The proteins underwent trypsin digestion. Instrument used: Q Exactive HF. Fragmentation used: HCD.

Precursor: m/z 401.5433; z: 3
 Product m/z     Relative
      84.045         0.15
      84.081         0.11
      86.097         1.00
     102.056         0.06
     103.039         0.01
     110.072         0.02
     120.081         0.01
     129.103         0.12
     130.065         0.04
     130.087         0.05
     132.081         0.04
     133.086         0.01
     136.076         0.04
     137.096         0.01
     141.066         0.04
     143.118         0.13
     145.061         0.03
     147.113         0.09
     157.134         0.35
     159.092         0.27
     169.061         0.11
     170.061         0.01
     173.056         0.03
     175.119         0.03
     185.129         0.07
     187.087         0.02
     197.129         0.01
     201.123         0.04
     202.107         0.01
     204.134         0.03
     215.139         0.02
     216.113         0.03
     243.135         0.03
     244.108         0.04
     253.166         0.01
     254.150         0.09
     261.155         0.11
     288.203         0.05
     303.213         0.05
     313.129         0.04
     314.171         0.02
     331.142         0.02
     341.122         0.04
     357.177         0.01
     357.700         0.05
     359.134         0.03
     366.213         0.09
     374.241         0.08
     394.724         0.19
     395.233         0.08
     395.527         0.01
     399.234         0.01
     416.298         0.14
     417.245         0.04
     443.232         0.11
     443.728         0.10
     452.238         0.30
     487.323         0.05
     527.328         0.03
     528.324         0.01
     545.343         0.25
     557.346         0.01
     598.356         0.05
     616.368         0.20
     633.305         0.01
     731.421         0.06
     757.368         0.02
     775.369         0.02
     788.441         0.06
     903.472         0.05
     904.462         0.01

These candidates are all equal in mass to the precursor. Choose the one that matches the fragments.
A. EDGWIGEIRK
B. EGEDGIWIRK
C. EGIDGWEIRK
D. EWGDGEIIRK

The answer is C.

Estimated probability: 99%
Ions assigned:
84.05: imm. E-18
84.08: imm. K-17
86.10: imm. L/I
102.06: a1
129.10: y1-18
130.09: y1-17
145.06: internal DG-28
147.11: y1
159.09: imm. W
169.06: b2-18
173.06: internal DG
215.14: internal EI-28
216.11: internal GW-28
243.14: internal EI
244.11: internal GW
303.21: y2
357.70: y5-17^2+
359.13: internal DGW
366.21: y5^2+
394.72: y6^2+
399.23: internal EIR
416.30: y3
443.23: y7-18^2+
443.73: y7-17^2+
452.24: y7^2+
527.33: y4-18
545.34: y4
731.42: y5
788.44: y6
903.47: y7
Further peaks fit a co-eluting peptide: AIELLGGK (2+, m/z 400.75): b2 185.13, y2 204.13, y3 261.16, b3 314.17, y4 374.24, y5 487.32, y6 616.37